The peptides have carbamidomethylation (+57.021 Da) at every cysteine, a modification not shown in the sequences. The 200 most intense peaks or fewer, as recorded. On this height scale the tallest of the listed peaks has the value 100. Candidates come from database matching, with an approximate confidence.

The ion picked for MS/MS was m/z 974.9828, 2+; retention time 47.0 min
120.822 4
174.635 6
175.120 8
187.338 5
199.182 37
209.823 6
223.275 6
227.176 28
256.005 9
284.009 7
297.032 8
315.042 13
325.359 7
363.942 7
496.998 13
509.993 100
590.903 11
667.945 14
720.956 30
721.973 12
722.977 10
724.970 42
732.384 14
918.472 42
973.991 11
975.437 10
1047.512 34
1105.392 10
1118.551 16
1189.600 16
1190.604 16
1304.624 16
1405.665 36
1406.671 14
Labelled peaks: 175.12 (y1+); 732.38 (y6+); 918.47 (y7+); 1047.51 (y8+); 1118.55 (y9+); 1189.60 (y10+); 1405.67 (y12+); 227.18 (b2+); 1304.62 (b12+); 199.18 (a2+); 1190.60 (y10+ isotope); 1406.67 (y12+ isotope)
Rank 1: ILESTTDAAEWSLEVER, 0.99
Formula: C84H133N21O32
Calculated monoisotopic mass: 1947.9426 Da
Explained intensity: 45%
Backbone bonds with an ion: 9 of 16
Source protein: Intraflagellar transport protein 57 homolog (IFT57, Q9NWB7)
Position in protein: 229-245
Species: Homo sapiens
Observed mass: 1947.951 Da

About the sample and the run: Sample from Homo sapiens. Fragmented by HCD.